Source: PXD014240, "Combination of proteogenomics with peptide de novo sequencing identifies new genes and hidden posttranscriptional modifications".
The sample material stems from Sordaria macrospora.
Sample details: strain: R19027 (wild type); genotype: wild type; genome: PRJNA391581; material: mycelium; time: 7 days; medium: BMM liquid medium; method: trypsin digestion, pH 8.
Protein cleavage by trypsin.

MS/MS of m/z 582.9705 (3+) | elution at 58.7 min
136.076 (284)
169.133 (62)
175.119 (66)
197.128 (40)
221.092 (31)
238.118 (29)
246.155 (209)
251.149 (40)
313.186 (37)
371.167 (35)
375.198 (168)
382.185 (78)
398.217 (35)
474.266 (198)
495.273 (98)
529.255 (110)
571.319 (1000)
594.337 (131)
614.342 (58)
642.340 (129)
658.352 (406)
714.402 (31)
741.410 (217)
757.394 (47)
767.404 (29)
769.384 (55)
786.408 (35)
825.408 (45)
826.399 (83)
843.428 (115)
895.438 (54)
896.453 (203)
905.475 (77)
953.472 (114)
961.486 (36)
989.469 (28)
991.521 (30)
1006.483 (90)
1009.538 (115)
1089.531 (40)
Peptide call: FPFHLVYGQSPVEAR
Confidence in the match: 0.98
Mods: none
Explained intensity: 81%
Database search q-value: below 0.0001
Source protein: VOC domain-containing protein (SMACR_03010, A0A8S8ZFN0)
Organism: Sordaria macrospora
Precursor neutral mass: 1745.890 Da
Order not fixed by the main ion series: F1-H4
Explained peaks: 136.08: imm. Y, 169.13: int. PV-CO, 175.12: y1, 197.13: int. PV, 221.09: int. YG, 246.16: y2, 251.15: int. HL, 375.20: y3, 382.19: int. PFH, 398.22: int. FHL, 474.27: y4, 495.27: int. PFHL, 529.26: b4, 571.32: y5, 594.34: int. PFHLV, 614.34: a5, 642.34: b5, 658.35: y6, 741.41: b6, 769.38: y7-NH3, 786.41: y7, 826.40: y8-NH3, 843.43: y8, 961.49: b8, 989.47: y9-NH3, 1006.48: y9